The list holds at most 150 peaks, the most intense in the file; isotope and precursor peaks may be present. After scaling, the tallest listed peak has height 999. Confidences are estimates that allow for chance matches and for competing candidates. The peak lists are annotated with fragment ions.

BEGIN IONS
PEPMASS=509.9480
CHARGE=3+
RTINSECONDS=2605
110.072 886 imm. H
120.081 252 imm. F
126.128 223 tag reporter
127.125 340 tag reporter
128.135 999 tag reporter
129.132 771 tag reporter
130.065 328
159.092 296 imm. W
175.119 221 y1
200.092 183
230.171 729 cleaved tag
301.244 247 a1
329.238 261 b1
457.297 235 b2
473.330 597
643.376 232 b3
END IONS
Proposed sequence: [TMT6plex]-VQWAQHFINR
Certainty: probable
Modified residues: a TMT 6/10/11-plex tag on the N-terminus; Chemical formula: C68[13C]4H107N20[15N]O16; Explained intensity: 84%; Backbone bonds with an ion: 4 of 9; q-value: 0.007; Observed mass: 1526.822 Da; Order not shown by the fragments: A4-N9

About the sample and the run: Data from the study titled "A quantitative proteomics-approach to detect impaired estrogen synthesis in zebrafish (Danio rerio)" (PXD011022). Organism(s): Danio rerio. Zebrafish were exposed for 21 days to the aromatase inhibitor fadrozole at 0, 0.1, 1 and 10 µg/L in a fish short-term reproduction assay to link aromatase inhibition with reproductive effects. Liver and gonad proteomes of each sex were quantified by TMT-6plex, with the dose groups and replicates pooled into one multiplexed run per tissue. Sample details: material: testis; time: 21 days exposure. Digest: trypsin. MS instrument: Q Exactive.